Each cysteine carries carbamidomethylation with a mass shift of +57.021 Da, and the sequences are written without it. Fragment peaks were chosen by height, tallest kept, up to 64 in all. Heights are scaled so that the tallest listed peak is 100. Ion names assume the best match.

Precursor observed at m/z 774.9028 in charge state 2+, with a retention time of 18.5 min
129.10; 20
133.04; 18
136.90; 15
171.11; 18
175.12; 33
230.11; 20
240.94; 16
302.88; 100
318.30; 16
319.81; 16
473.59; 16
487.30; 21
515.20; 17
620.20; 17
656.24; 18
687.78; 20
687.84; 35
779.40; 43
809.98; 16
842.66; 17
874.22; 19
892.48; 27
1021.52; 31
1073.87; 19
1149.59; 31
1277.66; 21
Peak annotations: 175.12 = y1 +R | 487.30 = y4 +AQL | 779.40 = y6 +YE | 892.48 = y7 +I | 1021.52 = y8 +E | 1149.59 = y9 +Q | 1277.66 = y10 +Q | 171.11 = b2 +VA
Ranked matches: {"VATQQEIYEAQLR": "very strong"}
PTMs: none; Formula: C67H109N19O23; Theoretical neutral mass: 1547.7944 Da; Neutral mass: 1547.791 Da; Residues whose order the peaks leave open: V1-A2, Y8-E9, A10-L12

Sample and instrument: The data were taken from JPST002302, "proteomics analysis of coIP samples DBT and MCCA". Sample from Mus musculus. Recorded for this sample: treatment: anti-DBT antibody pull-down. Digested with trypsin. Fragmentation: HCD; instrument: Q Exactive.